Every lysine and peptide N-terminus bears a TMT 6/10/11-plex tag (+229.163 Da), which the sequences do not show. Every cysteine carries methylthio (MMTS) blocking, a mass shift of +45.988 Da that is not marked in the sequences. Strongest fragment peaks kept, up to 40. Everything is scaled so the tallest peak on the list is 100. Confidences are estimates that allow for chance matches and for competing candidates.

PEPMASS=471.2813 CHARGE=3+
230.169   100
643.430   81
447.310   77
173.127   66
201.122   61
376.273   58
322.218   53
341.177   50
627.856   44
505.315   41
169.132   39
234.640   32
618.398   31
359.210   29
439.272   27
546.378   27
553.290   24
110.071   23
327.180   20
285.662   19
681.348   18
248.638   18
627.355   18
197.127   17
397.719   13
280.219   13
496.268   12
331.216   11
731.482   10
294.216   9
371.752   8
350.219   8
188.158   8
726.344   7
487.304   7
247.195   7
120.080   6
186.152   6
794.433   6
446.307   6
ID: EHGQLLEK (confident)
Theoretical neutral mass: 1410.8237 Da | Precursor error: -1.1 ppm | Bond coverage: 7 of 7 | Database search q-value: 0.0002 | Order not shown by the fragments: none
Annotation:
  110.071 immonium H
  230.169 whole tag
  248.638 b2++
  331.216 a1
  341.177 b4++
  359.210 b1
  376.273 y1
  397.719 b5++
  487.304 y2-H2O
  496.268 b2
  505.315 y2
  553.290 b3
  618.398 y3
  681.348 b4
  731.482 y4
  794.433 b5

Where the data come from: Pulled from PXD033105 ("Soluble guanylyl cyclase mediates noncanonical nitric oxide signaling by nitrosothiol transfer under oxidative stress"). Organisms in this study: Mus musculus and Rattus norvegicus. enzyme=trypsin. Tandem mass spectra were obtained on Q Exactive HF.